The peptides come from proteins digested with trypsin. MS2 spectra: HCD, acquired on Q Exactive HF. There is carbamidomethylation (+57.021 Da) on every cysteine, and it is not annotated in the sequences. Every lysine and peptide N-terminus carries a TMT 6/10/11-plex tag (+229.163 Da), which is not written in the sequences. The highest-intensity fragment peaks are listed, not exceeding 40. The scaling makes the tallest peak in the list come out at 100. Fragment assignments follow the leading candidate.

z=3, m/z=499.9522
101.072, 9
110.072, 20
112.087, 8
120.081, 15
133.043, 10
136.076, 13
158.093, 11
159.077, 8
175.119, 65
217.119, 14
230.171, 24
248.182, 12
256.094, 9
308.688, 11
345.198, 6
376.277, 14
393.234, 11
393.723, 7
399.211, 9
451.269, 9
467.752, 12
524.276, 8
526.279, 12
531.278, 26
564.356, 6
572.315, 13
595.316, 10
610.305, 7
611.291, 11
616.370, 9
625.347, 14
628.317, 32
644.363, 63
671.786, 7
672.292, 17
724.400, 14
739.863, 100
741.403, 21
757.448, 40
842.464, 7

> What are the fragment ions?
101.07 imm Q | 110.07 imm H | 112.09 imm R-NH3 | 158.09 y1-NH3 | 175.12 y1 | 230.17 tag ion | 345.20 b1 | 399.21 y3 | 531.28 b2 | 610.31 y5-H2O | 611.29 y5-NH3 | 616.37 a3 | 628.32 y5 | 644.36 b3 | 741.40 y6 | 757.45 b4

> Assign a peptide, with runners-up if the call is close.
DWLLLQTSHR - 99%

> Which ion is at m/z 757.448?
The ion observed at m/z 757.448 is b4. It represents the first 4 residues (DWLL), charge 1+.

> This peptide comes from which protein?
High affinity immunoglobulin gamma Fc receptor I (Fcgr1a, A0A0B4J2J0), residues 103 to 112.

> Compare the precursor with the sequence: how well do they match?
We calculate m/z 499.9507, so the error is +3.0 ppm.

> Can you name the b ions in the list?
b1, b2, b3 and b4.